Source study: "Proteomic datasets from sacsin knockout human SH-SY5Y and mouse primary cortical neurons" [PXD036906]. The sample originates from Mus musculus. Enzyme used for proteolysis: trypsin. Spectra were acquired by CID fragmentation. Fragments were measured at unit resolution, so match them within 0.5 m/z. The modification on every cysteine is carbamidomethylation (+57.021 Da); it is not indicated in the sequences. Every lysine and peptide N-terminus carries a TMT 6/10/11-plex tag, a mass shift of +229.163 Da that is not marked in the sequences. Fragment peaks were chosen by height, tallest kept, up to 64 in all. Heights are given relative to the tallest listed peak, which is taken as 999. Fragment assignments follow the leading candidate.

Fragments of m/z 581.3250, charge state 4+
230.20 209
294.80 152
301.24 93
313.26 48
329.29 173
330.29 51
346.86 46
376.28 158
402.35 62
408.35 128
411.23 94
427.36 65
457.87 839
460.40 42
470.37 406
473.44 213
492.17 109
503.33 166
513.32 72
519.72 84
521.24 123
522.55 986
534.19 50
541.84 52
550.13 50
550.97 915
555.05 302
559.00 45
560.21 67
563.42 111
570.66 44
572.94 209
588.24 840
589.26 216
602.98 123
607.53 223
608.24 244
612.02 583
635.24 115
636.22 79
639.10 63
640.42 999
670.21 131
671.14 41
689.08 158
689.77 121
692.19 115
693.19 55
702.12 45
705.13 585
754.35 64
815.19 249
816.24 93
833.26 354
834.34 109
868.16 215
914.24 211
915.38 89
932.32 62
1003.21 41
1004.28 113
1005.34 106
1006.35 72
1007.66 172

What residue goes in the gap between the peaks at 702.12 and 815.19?
Between the peaks lies a gap of 113.07, matching leucine or isoleucine (L/I), for which the residue mass is 113.08.

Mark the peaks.
376.28 (y1); 408.35 (y7(3+) or b5(2+)); 457.87 (b2 or b6(2+)); 470.37 (y9(3+)); 503.33 (y10(3+)); 522.55 (b7(2+)); 550.97 (b8(2+)); 559.00 (a3); 588.24 (y3); 589.26 (y3 M+1); 607.53 (b10(2+)); 612.02 (y7(2+)); 640.42 (y8(2+)); 689.08 (b11(2+)); 702.12 (b4); 705.13 (y9(2+)); 754.35 (y10(2+)); 815.19 (b5); 816.24 (b5 M+1); 868.16 (b12(2+) or y12(2+)); 914.24 (b6); 915.38 (b6 M+1)

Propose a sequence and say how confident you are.
#1 DLEDIVEGGGYKPDK, probability 0.99

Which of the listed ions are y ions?
y1, y3, y7, y8, y9 and y10.